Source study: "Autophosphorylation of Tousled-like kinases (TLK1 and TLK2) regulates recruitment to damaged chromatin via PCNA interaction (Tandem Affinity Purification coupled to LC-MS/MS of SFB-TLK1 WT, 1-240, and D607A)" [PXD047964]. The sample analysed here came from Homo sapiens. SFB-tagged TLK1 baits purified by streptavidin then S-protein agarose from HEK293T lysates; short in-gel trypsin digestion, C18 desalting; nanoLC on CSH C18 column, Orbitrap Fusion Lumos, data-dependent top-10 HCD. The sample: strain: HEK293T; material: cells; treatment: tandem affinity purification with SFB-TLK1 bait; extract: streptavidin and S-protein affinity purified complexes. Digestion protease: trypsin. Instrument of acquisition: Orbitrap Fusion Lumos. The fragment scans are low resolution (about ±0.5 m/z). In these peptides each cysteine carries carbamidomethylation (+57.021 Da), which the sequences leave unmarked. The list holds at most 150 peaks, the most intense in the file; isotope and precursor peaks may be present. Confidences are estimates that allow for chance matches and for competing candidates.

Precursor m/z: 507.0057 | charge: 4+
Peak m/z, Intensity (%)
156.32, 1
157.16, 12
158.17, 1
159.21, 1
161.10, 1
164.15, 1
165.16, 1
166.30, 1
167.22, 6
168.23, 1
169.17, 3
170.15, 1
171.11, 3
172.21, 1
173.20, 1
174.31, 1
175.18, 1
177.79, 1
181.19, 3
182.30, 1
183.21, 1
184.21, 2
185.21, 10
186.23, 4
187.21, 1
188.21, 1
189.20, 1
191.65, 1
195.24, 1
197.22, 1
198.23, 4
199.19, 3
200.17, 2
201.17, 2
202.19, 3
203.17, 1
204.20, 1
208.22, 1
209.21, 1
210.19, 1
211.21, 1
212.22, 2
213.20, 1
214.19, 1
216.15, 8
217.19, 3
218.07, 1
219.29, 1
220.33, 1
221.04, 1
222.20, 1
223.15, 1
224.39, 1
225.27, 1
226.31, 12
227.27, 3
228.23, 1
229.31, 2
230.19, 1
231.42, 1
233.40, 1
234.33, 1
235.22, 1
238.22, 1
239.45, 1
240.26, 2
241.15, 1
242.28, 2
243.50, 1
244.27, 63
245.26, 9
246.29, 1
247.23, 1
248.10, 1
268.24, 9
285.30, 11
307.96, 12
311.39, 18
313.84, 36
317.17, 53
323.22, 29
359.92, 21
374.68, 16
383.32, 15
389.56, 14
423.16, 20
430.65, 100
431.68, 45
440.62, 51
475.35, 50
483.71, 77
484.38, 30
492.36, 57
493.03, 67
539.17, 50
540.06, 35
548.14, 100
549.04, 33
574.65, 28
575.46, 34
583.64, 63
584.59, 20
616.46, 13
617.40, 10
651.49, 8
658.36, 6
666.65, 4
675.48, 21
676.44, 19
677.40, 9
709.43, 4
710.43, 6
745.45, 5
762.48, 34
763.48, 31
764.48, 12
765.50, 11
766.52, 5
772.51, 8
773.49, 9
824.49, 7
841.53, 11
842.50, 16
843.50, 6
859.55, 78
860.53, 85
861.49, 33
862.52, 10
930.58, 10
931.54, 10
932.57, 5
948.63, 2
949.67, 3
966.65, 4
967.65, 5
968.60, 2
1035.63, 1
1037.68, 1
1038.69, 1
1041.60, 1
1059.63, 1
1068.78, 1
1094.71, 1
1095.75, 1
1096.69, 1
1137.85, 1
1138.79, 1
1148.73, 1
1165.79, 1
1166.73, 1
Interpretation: RKPPTANNSQAPSTN[+0.9840]SEPK (0.85)
Monoisotopic mass: 2023.9923 Da; Precursor error: +0.7 ppm; Matched intensity: 38%; Bond coverage: 11 of 18; Order not fixed by the main ion series: R1-K2, T5-A6, P12-S13, N15-E17, P18-K19
Fragment ions: 226.31 = y2-18, 240.26 = b4^2, 244.27 = y2, 268.24 = b2-17, 285.30 = b2, 323.22 = b9^3, 383.32 = b7^2, 389.56 = b11^3, 440.62 = b8^2, 483.71 = b9^2, 548.14 = b10^2, 575.46 = y5, 583.64 = b11^2, 651.49 = b6, 658.36 = y6-18, 675.48 = b13^2, 745.45 = y7-18, 842.50 = y8-18, 860.53 = y8, 861.49 = y8 isotope, 931.54 = y9, 932.57 = y9 isotope, 948.63 = b9-18, 949.67 = b9-17, 966.65 = b9